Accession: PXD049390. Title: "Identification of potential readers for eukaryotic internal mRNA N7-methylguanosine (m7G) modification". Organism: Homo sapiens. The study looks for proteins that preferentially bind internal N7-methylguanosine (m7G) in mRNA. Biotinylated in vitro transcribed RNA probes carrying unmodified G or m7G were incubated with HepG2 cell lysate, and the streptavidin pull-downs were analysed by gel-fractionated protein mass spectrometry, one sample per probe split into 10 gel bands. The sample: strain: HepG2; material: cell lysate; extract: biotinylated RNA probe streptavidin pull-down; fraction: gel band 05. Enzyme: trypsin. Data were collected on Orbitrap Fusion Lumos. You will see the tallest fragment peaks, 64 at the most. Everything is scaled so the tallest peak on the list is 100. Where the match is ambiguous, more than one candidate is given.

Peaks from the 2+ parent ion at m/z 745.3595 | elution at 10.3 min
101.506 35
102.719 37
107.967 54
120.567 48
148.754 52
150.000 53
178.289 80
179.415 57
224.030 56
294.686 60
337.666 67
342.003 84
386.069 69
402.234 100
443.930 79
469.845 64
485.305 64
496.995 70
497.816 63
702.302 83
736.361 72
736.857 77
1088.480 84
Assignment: AREETDKEEPASK 60% / none of these 40%
Fragment matches:
101.506 35 unassigned
102.719 37 unassigned
107.967 54 unassigned
120.567 48 unassigned
148.754 52 unassigned
150.000 53 unassigned
178.289 80 unassigned
179.415 57 unassigned
224.030 56 unassigned
294.686 60 unassigned
337.666 67 unassigned
342.003 84 unassigned
386.069 69 unassigned
402.234 100 y4
443.930 79 unassigned
469.845 64 unassigned
485.305 64 unassigned
496.995 70 unassigned
497.816 63 unassigned
702.302 83 b6
736.361 72 prec-H2O(2+)
736.857 77 prec-NH3(2+)
1088.480 84 b9